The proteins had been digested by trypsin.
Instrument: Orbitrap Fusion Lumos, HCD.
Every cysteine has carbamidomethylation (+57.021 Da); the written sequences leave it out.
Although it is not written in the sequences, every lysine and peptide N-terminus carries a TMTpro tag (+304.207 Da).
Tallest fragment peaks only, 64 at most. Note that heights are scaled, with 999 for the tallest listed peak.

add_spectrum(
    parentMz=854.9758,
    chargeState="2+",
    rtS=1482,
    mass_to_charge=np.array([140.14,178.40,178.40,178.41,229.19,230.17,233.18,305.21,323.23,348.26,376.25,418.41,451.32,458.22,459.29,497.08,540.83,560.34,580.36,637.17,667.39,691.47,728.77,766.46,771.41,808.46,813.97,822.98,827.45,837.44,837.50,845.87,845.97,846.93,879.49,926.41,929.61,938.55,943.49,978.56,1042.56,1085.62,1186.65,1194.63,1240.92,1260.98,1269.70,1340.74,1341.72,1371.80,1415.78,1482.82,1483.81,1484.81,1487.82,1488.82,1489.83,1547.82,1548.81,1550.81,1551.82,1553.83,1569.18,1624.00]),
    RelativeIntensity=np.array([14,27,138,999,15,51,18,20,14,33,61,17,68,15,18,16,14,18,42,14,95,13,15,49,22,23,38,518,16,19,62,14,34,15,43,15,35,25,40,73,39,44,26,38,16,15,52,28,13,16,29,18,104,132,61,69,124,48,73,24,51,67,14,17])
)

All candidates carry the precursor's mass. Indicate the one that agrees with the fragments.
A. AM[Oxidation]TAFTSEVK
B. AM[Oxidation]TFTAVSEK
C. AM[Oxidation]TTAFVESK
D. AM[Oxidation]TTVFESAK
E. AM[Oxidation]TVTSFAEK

Result: B, AM[Oxidation]TFTAVSEK. How many b and y ions does each candidate match? 6 for A, 11 for B, 8 for C, 4 for D and 5 for E.

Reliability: 99%
Matched peaks: 305.21: tag ion; 348.26: a1; 376.25: b1; 451.32: y1; 459.29: b2-CH4SO; 560.34: b3-CH4SO; 580.36: y2; 667.39: y3; 766.46: y4; 771.41: b4; 808.46: b5-CH4SO; 822.98: parent-CH4SO^2; 837.50: y5; 845.97: parent-H2O^2; 879.49: b6-CH4SO; 938.55: y6; 943.49: b6; 978.56: b7-CH4SO; 1042.56: b7; 1085.62: y7; 1194.63: b9-CH4SO; 1269.70: y9-CH4SO